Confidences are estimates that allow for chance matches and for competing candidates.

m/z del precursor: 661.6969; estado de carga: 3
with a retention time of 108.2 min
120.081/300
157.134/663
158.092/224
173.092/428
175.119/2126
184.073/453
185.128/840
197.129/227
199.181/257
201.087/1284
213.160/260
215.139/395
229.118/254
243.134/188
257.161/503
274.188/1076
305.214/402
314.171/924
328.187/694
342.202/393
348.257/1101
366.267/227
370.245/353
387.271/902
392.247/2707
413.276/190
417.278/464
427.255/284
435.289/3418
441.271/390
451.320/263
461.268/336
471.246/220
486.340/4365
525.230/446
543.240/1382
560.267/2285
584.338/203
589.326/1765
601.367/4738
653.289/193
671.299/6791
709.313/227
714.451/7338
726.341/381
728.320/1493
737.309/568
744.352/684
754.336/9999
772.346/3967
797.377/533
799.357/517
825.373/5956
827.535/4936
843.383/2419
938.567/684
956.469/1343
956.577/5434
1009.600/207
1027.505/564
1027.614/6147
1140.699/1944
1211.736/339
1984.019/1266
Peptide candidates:
- [+304.2071]-SC[+47.9847]QTALAEILDVLVR: 90%
Elemental formula: C78[13C]7H148N20[15N]2O29S | Calculated monoisotopic mass: 1982.0679 Da | Precursor error: +0.5 ppm | Intensity explained: 84% | Backbone bonds with an ion: 14 of 14 | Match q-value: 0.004 | Protein match: Isoleucine--tRNA ligase, mitochondrial (Iars2, A0A0G2K261) | Organism: Rattus norvegicus | Measured neutral mass: 1982.069 Da
Interpreted peaks: 157.13 [internal-AL-CO] | 158.09 [y1-NH3] | 173.09 [internal-TA] | 175.12 [y1] | 185.13 [internal-AL] | 201.09 [internal-AE] | 213.16 [internal-VL] | 215.14 [internal-EI-CO] | 229.12 [internal-LD] | 243.13 [internal-EI] | 257.16 [y2-NH3] | 274.19 [y2] | 305.21 [whole tag] | 314.17 [internal-LAE] | 328.19 [internal-LDV] | 342.20 [internal-ILD] | 370.25 [y3-NH3] | 387.27 [y3] | 392.25 [b1] | 427.26 [internal-LAEI] | 441.27 [internal-ILDV] | 471.25 [internal-EILD] | 486.34 [y4] | 525.23 [b2-H2O] | 543.24 [b2] | 584.34 [y5-NH3] | 601.37 [y5] | 653.29 [b3-H2O] | 671.30 [b3] | 714.45 [y6] | 744.35 [a4] | 754.34 [b4-H2O] | 772.35 [b4] | 825.37 [b5-H2O] | 827.54 [y7] | 843.38 [b5] | 938.57 [y8-H2O] | 956.47 [b6] | 956.58 [y8] | 1009.60 [y9-H2O] | 1027.51 [b7] | 1027.61 [y9] | 1140.70 [y10] | 1211.74 [y11]

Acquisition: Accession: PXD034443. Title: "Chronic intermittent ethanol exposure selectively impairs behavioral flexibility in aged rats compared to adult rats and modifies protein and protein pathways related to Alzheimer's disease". The material is from Rattus norvegicus. The sample: material: hippocampus; time: aged (70 weeks old at start); tmt mix: ethanol gavage and water gavage rats; fraction: 7. The peptides come from proteins digested with trypsin. Acquired on Q Exactive HF.